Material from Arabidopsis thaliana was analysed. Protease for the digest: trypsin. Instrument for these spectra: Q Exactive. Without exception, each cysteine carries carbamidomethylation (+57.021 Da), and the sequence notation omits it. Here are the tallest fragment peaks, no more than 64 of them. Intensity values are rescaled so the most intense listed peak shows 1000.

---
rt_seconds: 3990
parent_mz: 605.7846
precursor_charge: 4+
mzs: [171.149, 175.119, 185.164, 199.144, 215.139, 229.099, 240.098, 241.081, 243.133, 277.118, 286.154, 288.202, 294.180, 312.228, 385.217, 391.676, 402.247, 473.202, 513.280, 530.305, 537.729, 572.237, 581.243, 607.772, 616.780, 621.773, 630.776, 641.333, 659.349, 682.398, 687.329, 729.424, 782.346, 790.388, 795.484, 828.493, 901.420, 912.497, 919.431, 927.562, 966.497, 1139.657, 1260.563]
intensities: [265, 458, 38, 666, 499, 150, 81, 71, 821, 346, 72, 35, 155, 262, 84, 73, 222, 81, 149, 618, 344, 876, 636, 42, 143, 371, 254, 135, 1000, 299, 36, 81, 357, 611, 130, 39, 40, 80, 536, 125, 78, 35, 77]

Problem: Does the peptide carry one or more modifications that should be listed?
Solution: The answer is no.

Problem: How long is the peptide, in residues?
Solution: Residue count: 20.

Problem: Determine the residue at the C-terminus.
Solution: R = arginine.

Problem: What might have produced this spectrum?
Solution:
  KDNTEGHYESVLQEMEQNIR (prob. 0.99)

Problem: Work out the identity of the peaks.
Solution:
mz,ion
175.119,y1 +R
288.202,y2 +I
402.247,y3 +N
530.305,y4 +Q
659.349,y5 +E
790.388,y6 +M
919.431,y7 +E
782.346,b7
391.676,b7++
473.202,b8++ +Y
537.729,b9++ +E
581.243,b10++ +S
1260.563,b11 +V
630.776,b11++
687.329,b12++ +L
385.217,y3-NH3
513.280,y4-NH3
641.333,y5-H2O
901.420,y7-H2O
572.237,b10-H2O++
621.773,b11-H2O++

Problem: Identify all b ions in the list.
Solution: b7, b8, b9, b10, b11 and b12.

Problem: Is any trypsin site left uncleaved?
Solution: 1 missed, following K1.

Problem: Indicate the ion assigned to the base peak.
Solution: Ion: y5. m/z: 659.349. Corresponds to the last 5 residues (EQNIR), charge 1+.

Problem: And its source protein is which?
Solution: Hyperosmolality-gated Ca2+ permeable channel 2.4 (OSCA2.4, F4I248), residues 263 to 282; the same sequence is also encoded elsewhere (other genes: 2).